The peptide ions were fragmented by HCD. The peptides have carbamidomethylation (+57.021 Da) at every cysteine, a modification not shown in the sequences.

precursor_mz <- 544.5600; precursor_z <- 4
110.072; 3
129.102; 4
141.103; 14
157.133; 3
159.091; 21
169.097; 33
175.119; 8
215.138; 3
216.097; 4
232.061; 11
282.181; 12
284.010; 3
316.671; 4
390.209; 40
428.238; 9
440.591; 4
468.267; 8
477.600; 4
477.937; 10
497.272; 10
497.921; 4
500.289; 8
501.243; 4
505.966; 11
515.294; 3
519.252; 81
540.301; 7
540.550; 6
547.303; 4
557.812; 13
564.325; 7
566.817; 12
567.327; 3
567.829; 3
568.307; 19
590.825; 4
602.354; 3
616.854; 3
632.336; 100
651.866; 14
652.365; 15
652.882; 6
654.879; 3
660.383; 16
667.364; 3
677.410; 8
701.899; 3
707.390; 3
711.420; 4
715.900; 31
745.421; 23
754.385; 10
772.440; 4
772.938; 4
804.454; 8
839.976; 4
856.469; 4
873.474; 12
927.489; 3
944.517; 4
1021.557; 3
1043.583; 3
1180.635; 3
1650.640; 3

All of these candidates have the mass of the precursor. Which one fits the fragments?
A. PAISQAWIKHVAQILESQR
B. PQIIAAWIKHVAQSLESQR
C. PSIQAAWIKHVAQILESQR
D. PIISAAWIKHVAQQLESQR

A, namely PAISQAWIKHVAQILESQR. Matches (b and y ions) = 26 for A, 8 for B, 24 for C and 7 for D.

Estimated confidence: good
Assignments:
* 632.336 = y5
* 519.252 = y4
* 390.209 = y3
* 169.097 = b2
* 715.900 = b13++
* 745.421 = y6
* 159.091 = immonium W
* 568.307 = b6
* 652.365 = b12++ M+1
* 651.866 = b12++
* 141.103 = a2
* 557.812 = b10-H2O++
* 873.474 = y7
* 566.817 = b10++
* 282.181 = b3
* 497.272 = b5
* 754.385 = b7
* 428.238 = y7-H2O++
* 804.454 = y13++
* 175.119 = y1
* 540.301 = prec-NH3++++
* 540.550 = prec-NH3++++ M+1
* 839.976 = y14++
* 772.938 = b14++ M+1
* 501.243 = y4-H2O
* 216.097 = internal SQ
* 477.600 = b13+++
* 711.420 = y12++
* 772.440 = b14++
* 316.671 = y5++
* 944.517 = y8
* 590.825 = y10++
* 1180.635 = y10
* 707.390 = b13-NH3++
* 110.072 = immonium H
* 515.294 = b14+++
* 927.489 = y8-NH3
* 654.879 = y11++
* 1043.583 = y9